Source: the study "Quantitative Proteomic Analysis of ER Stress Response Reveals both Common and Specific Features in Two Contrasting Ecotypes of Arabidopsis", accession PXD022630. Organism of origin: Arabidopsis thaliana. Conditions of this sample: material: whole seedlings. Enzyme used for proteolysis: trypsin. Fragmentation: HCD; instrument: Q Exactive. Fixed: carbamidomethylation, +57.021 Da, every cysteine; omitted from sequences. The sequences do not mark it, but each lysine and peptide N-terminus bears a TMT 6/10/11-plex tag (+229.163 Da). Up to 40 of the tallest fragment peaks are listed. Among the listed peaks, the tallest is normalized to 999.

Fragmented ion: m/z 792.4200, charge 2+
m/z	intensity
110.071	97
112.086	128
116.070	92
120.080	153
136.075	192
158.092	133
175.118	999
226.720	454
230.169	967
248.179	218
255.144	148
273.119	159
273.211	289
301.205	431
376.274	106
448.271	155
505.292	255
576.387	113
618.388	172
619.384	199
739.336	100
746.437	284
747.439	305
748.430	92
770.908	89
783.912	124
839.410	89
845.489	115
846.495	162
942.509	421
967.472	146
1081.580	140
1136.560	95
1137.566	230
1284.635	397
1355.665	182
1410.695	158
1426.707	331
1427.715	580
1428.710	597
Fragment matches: 112.086 = R-NH3 immonium; 120.080 = F immonium; 136.075 = Y immonium; 158.092 = y1-NH3; 175.118 = y1; 230.169 = whole tag; 273.119 = y2-NH3; 273.211 = a1; 301.205 = b1; 448.271 = b2; 505.292 = b3; 618.388 = b4; 739.336 = y7; 746.437 = b5; 783.912 = parent-NH3++; 845.489 = b6; 1136.560 = y11
Top candidate: AFGLQVSAAGYDR
Confidence in the match: confident
PTMs: only the fixed ones | Formula: C68[13C]4H111N18[15N]O21 | Theoretical neutral mass: 1582.8306 Da